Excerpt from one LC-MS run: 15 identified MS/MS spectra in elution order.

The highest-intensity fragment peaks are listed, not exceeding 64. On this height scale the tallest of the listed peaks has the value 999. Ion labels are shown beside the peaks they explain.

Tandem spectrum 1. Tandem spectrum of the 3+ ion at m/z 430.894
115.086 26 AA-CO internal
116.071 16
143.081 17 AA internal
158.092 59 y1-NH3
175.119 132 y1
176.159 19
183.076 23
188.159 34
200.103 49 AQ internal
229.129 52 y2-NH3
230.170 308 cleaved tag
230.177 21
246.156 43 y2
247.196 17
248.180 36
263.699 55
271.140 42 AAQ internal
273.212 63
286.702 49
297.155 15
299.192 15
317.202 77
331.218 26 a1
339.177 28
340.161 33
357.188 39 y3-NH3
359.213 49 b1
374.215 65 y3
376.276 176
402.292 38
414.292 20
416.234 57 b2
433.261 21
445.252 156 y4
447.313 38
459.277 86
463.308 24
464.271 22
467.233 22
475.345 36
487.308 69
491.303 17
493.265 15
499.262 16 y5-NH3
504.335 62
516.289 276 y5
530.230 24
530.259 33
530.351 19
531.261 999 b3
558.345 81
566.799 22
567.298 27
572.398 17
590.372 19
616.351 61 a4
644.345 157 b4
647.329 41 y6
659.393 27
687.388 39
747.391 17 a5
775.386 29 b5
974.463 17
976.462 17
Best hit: (tmt)-EGDLMAAQAR
Estimated confidence: firm
Alternative assignments: nothing close

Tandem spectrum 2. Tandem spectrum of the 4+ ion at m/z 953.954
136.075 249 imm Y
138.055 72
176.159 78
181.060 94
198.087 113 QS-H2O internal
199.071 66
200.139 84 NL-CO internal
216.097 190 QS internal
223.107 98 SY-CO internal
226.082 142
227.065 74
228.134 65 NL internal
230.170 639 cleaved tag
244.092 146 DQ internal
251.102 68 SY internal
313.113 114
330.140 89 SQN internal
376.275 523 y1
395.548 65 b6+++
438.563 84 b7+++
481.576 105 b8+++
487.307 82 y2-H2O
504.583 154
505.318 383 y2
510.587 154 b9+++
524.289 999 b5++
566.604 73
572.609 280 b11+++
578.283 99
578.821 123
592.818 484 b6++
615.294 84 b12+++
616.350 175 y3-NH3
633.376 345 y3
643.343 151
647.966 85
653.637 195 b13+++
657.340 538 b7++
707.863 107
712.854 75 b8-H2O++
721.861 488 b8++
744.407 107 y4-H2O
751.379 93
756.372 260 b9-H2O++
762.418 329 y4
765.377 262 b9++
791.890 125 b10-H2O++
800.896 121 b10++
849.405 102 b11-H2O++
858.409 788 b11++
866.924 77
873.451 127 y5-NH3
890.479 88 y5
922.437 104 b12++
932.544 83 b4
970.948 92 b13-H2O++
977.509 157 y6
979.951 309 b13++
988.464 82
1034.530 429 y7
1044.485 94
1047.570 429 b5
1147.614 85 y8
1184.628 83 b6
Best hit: (tmt)-SK(tmt)EEDHEESADQDQSYSQNLGSQEQEK(tmt)
Estimated confidence: firm
Alternative assignments: nothing close

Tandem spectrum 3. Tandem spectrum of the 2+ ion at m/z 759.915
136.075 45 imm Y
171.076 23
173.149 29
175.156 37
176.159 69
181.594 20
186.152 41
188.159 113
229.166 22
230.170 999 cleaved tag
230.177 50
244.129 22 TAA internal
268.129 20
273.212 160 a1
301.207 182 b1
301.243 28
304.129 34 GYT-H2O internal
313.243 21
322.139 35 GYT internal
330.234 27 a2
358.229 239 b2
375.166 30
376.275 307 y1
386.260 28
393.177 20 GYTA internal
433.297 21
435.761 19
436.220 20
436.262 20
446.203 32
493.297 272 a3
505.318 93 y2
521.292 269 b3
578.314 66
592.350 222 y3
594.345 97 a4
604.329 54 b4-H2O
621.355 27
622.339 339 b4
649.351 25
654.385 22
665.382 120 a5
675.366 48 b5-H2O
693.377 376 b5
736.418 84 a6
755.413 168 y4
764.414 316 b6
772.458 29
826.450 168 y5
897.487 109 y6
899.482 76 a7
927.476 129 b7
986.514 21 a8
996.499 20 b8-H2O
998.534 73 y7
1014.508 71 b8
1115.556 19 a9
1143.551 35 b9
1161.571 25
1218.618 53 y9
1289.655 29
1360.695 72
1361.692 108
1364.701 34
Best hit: (tmt)-AGYTAAYSEK(tmt)
Estimated confidence: firm
Alternative assignments: nothing close

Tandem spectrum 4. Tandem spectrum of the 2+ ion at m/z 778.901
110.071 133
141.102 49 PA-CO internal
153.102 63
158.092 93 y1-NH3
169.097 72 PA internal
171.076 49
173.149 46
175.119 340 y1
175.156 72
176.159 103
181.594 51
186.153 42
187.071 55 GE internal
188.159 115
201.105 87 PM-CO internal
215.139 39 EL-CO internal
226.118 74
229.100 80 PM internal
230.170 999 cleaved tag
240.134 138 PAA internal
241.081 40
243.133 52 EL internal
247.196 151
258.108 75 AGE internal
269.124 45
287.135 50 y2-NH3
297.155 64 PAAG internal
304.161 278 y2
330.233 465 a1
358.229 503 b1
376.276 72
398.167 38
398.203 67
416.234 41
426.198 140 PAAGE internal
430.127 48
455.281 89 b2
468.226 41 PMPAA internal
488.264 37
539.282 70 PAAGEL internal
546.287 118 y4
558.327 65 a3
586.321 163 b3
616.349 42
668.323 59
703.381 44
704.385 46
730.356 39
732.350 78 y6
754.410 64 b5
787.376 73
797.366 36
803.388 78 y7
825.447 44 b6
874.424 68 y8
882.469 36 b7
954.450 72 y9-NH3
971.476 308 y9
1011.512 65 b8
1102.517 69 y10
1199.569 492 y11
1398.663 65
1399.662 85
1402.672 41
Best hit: (tmt)-QPMPAAGELEER
Estimated confidence: firm
Alternative assignments: nothing close

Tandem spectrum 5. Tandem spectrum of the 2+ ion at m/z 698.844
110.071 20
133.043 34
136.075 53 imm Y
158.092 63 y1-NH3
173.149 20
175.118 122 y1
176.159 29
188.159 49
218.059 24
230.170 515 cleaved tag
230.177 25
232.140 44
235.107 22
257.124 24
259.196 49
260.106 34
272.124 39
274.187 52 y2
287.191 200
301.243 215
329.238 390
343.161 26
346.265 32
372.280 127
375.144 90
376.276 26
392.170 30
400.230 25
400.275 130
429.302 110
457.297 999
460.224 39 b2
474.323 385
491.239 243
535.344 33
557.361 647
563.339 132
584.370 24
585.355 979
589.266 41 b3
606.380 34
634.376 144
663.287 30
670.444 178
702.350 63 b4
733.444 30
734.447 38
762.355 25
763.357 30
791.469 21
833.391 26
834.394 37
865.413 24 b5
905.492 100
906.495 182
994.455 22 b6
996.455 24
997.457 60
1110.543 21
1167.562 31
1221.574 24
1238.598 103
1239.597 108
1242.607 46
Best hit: (tmt)-DDELYEEVR
Estimated confidence: good
Alternative assignments: nothing close
Probably co-isolated: (tmt)-GIYAVGDVC(cam)GR/2 at m/z 698.37, with 232.140 y2 | 392.170 y3 | 400.275 b2 | 491.239 y4 | 563.339 b3 | 634.376 b4 | 663.287 y6 | 733.444 b5 | 762.355 y7 | 833.391 y8 | 905.492 b7 | 996.455 y9

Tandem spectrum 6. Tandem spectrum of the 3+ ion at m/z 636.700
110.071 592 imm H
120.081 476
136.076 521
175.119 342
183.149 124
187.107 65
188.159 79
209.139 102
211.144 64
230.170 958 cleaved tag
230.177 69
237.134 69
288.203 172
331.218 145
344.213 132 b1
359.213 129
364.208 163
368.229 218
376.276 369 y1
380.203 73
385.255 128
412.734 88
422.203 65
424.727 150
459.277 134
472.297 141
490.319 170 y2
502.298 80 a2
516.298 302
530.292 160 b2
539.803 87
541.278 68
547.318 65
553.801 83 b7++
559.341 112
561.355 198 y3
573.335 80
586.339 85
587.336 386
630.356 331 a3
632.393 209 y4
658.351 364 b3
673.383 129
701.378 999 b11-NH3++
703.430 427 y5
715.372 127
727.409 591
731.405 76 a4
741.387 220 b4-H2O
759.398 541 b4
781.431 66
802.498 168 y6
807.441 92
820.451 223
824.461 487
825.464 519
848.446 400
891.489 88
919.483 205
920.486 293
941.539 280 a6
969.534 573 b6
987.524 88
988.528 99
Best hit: (tmt)-NWQTPLHVAAANK(tmt)
Estimated confidence: firm
Alternative assignments: nothing close
Probably co-isolated: (tmt)-TQGANFAYPPGSTPIR/3 at m/z 636.01, with 175.119 y1 | 288.203 y2 | 385.255 y3 | 459.277 b2 | 516.298 b3 | 573.335 y5 | 587.336 b4 | 727.409 y7 | 824.461 y8 | 848.446 b6 | 919.483 b7 | 987.524 y9

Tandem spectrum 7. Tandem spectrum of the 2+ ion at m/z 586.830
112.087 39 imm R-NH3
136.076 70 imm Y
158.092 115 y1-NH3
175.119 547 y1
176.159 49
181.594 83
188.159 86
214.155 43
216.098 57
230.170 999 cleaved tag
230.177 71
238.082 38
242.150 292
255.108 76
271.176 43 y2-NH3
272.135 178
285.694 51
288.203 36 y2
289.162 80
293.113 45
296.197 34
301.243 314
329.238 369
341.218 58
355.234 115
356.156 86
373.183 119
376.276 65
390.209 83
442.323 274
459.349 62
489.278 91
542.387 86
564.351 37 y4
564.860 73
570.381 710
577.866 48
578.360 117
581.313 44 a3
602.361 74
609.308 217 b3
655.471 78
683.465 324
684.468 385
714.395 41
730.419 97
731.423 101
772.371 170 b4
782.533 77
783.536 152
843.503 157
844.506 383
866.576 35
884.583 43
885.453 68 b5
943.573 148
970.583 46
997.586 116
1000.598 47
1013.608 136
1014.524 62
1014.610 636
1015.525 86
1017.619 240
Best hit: (tmt)-SYEYLIR
Estimated confidence: good
Alternative assignments: nothing close
Probably co-isolated: (tmt)-VLQIVTNR/2 at m/z 586.37, with 289.162 y2 | 390.209 y3 | 442.323 b2 | 489.278 y4 | 570.381 b3 | 602.361 y5 | 683.465 b4 | 730.419 y6 | 782.533 b5 | 843.503 y7

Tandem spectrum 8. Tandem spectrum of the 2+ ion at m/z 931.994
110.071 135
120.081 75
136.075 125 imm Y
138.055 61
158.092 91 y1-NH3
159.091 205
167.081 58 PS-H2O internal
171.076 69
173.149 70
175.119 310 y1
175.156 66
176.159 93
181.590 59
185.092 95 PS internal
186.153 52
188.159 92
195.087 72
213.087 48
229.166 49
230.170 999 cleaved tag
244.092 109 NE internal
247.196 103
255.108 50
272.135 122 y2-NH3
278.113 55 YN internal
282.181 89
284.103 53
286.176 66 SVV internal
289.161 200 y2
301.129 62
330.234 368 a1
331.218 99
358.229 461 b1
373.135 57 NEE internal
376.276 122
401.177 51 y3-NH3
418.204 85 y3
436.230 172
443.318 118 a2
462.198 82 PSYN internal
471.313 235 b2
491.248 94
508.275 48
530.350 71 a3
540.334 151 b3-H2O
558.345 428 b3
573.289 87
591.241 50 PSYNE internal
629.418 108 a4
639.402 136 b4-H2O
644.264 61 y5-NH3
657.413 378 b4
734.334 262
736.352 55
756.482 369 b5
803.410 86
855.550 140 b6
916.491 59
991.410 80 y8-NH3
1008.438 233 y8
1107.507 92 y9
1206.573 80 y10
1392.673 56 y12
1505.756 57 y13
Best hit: (tmt)-QLSVVVPSYNEENR
Estimated confidence: firm
Alternative assignments: nothing close

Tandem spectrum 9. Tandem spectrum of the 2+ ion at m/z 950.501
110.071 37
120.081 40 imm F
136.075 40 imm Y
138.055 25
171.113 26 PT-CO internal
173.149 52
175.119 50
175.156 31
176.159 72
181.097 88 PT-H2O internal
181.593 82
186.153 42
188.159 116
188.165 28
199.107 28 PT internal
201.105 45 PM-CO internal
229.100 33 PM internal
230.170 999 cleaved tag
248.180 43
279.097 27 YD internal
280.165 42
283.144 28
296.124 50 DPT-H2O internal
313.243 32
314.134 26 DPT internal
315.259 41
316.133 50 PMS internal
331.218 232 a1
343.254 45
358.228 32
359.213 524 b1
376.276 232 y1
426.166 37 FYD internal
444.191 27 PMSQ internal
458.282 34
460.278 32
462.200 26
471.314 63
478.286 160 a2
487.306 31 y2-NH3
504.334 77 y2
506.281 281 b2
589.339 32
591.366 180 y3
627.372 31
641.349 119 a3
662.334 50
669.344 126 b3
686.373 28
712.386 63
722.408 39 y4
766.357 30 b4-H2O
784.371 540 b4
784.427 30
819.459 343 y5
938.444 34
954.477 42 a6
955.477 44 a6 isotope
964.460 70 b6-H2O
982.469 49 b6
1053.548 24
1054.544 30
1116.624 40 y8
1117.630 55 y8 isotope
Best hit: (tmt)-EFYDPTVPMSQK(tmt)
Estimated confidence: firm
Alternative assignments: nothing close

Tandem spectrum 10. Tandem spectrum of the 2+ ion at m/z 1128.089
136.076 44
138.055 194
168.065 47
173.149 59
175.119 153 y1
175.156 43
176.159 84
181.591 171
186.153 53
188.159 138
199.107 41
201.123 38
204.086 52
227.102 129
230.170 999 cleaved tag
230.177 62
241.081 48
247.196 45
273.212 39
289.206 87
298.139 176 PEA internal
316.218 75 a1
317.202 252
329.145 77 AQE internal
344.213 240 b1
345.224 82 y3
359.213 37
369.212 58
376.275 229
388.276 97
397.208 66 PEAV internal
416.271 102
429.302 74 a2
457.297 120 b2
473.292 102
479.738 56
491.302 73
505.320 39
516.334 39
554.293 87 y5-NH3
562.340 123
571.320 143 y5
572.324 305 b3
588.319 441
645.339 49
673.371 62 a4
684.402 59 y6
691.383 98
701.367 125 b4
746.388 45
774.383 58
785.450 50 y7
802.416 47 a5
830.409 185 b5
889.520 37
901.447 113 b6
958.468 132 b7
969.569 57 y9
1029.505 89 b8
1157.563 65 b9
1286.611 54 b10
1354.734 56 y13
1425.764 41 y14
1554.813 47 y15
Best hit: (tmt)-NLDEEAGAQEALTLPEAVR
Estimated confidence: firm
Alternative assignments: nothing close

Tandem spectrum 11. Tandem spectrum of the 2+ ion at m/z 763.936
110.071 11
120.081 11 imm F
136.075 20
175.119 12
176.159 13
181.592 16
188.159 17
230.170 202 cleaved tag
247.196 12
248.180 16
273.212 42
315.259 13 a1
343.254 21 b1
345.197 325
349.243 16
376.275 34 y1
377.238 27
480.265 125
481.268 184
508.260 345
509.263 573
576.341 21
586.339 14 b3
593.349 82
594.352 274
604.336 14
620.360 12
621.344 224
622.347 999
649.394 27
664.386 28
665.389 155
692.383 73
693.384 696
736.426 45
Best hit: (tmt)-LQDSMSIFK(tmt)
Estimated confidence: good
Alternative assignments: nothing close

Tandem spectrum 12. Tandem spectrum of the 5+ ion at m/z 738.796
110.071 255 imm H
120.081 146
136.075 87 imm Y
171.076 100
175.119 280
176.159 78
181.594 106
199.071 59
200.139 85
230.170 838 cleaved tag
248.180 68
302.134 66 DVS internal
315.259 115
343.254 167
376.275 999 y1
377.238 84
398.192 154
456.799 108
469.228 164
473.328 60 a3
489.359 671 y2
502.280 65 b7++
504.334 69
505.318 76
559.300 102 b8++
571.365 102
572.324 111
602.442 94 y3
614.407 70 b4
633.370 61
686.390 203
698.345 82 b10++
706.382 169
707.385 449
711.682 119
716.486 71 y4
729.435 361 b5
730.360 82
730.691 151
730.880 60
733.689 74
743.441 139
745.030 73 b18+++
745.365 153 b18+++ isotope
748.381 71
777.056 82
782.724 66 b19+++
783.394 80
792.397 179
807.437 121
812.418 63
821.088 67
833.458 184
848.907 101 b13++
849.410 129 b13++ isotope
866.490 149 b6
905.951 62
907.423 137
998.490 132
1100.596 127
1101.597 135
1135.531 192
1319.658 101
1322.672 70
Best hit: (tmt)-TAVIDHHNYDVSDLGQHTLIVADTENLLK(tmt)
Estimated confidence: good
Alternative assignments: nothing close

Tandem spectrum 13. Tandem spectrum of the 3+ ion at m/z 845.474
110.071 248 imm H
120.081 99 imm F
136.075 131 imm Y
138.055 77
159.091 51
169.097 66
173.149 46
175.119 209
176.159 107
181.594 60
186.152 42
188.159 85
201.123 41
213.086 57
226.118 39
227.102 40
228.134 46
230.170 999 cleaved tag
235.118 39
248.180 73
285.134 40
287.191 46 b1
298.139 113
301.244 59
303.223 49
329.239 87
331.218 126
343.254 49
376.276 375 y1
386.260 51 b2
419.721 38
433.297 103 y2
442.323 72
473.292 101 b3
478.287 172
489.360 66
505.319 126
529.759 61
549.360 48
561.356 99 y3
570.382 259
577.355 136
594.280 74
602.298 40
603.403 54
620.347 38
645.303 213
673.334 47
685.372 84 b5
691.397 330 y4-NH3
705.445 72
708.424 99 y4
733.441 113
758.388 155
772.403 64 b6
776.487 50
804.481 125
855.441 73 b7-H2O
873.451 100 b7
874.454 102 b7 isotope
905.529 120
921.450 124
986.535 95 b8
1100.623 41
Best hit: (tmt)-GVSPDSTLLLNTYVHFQGK(tmt)
Estimated confidence: firm
Alternative assignments: nothing close

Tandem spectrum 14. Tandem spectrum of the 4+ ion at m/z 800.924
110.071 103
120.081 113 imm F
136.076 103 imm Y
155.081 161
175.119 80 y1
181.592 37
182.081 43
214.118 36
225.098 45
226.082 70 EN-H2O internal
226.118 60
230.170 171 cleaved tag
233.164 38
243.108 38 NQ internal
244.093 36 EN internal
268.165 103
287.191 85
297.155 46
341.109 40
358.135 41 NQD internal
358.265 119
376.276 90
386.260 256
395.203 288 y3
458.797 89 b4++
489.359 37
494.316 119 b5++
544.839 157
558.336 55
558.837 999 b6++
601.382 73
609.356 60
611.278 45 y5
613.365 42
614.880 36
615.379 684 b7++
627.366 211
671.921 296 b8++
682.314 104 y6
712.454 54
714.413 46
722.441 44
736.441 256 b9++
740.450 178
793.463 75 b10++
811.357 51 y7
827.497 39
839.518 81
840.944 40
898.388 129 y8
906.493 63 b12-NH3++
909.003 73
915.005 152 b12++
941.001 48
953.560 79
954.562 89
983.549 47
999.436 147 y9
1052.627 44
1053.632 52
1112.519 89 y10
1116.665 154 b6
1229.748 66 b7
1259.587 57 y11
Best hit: (tmt)-K(tmt)LSEAEILENQDLFLTSEATDYGR
Estimated confidence: firm
Alternative assignments: nothing close

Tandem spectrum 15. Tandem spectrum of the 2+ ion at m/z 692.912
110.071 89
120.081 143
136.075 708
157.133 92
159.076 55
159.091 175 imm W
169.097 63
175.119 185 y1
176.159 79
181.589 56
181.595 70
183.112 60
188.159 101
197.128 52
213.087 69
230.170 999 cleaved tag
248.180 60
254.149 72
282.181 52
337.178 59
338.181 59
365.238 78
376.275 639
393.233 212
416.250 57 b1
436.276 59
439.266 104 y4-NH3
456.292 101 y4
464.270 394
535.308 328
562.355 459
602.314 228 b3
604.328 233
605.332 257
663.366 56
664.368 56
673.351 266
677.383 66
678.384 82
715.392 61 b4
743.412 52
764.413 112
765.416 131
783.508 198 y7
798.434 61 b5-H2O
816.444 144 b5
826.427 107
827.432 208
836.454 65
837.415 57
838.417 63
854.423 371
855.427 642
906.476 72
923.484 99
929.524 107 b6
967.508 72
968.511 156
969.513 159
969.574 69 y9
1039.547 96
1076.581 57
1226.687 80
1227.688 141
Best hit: (tmt)-WADITLPALR
Estimated confidence: good
Alternative assignments: nothing close

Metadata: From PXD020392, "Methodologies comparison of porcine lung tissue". The specimen is from Sus scrofa domesticus. The study compares lung proteomes of control pigs and pigs that breathed hydrogen sulfide, using this as a test case for MS2, SPS-MS3 and real-time-search MS3 acquisition of TMT-labelled peptides. All conditions are pooled in one TMT 11-plex, so each run holds a mix of control and H2S samples and differs only in acquisition method. Sample details: material: lung tissue; tmt mix: control and hydrogen sulfide inhalation lung samples; fraction: fraction 4. The digest was prepared with trypsin. Precursors were fragmented using HCD; instrument: Orbitrap Fusion Lumos.